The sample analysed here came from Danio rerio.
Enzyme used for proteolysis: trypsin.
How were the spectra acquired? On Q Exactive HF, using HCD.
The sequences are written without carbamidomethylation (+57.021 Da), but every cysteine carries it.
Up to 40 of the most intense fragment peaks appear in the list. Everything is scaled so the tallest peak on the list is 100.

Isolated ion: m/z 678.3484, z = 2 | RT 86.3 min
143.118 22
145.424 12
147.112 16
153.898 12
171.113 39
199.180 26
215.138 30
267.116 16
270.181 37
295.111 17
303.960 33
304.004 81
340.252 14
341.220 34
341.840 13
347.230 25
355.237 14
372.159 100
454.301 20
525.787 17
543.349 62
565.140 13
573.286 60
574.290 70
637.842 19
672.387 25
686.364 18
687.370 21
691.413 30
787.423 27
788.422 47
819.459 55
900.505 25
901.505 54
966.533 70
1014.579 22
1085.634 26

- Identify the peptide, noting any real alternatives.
  ELM(+15.99)FFEPVTVK
Certainty: 0.99

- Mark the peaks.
  372.159 [b3-H2O] | 966.533 [y8] | 543.349 [y5] | 819.459 [y7] | 215.138 [a2] | 347.230 [y3] | 672.387 [y6] | 147.112 [y1]
Apparently also in the isolation window: AVVALLTIPEAEK, 2+, precursor 677.40. Ions: 171.113 [b2] | 270.181 [b3] | 341.220 [b4] | 454.301 [b5] | 573.286 [y5] | 787.423 [y7] | 900.505 [y8]